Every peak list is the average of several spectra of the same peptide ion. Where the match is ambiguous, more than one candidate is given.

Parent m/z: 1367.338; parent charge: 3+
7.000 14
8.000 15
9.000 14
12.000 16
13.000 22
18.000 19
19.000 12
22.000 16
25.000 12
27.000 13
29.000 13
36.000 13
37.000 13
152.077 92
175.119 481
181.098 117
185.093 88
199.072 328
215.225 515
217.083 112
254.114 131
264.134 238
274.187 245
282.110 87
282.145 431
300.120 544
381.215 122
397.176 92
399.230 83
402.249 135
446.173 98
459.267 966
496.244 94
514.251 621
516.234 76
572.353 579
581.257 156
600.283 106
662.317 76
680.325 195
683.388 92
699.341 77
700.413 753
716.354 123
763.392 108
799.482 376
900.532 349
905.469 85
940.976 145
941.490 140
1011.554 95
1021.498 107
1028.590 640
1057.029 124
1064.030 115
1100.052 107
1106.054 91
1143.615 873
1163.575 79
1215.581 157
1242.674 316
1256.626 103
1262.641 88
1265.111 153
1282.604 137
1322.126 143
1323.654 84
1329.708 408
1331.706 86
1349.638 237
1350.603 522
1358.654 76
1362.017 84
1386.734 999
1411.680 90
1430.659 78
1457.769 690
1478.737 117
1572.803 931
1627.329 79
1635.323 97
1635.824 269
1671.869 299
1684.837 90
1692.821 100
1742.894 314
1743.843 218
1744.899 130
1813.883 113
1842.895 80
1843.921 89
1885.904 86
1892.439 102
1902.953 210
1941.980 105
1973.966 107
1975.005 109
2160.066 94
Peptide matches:
1. DTTPTTVN(+0.98)GGTVHFKGEVVNAAC(+57.02)AVDAGSVDQTVQLGQVR | 98%
Mods: deamidation on N8 and carbamidomethylation on C23 | Matched intensity: 68%
Peak annotations: {"y1": 175.119, "y2": 274.187, "y3": 402.249, "y4": 459.267, "y5": 572.353, "y6": 700.413, "y7": 799.482, "y8": 900.532, "y9": 1028.590, "y10": 1143.615, "y11": 1242.674, "y12": 1329.708, "y13": 1386.734, "y14": 1457.769, "y15": 1572.803, "y16": 1671.869, "y17": 1742.894, "y18": 1902.953, "y19": 1973.966, "y32²⁺": 1635.323, "y33²⁺": 1692.821, "b2": 217.083, "b5": 516.234, "b7": 716.354, "b13": 1282.604, "b17": 1743.843, "b18": 1842.895, "b19": 1941.980, "b21²⁺": 1064.030, "b26²⁺": 1322.126, "y6-NH3": 683.388, "y9-NH3": 1011.554, "y18-NH3": 1885.904, "b2-H2O": 199.072, "b3-H2O": 300.120, "b4-H2O": 397.176, "b14-H2O": 1411.680, "internal PTTV": 399.230, "internal C(+57.02)AVD": 446.173, "internal PTTVN(+0.98)": 514.251, "y32²⁺ isotope": 1635.824, "b18 isotope": 1843.921}

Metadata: Organism: Escherichia coli. The peptide ions were fragmented by HCD.